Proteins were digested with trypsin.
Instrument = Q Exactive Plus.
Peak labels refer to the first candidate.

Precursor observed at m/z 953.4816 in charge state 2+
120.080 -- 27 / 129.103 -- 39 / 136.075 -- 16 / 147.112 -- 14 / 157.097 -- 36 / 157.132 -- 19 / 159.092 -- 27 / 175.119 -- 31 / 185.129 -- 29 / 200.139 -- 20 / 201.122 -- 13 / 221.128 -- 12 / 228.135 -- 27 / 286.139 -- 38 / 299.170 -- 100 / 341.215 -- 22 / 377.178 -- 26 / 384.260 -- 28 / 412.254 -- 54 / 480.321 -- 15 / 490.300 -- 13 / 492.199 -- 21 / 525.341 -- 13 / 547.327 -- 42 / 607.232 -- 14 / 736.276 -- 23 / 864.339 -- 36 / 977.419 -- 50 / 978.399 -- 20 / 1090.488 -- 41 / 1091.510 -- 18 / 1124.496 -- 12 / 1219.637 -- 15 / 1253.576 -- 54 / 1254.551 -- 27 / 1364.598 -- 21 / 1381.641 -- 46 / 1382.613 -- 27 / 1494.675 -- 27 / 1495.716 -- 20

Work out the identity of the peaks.
136.08 = imm. Y; 157.13 = a2; 175.12 = y1; 185.13 = b2; 200.14 = internal LN-CO; 228.14 = internal LN; 299.17 = b3; 377.18 = y3; 384.26 = a4; 412.25 = b4; 492.20 = y4; 525.34 = b5; 607.23 = y5; 736.28 = y6; 864.34 = y7; 977.42 = y8; 1090.49 = y9; 1253.58 = y10; 1364.60 = y11-NH3; 1381.64 = y11

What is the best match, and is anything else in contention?
ALNLLQYLLQEDDSDR, probability 99%

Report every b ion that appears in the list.
b2, b3, b4 and b5.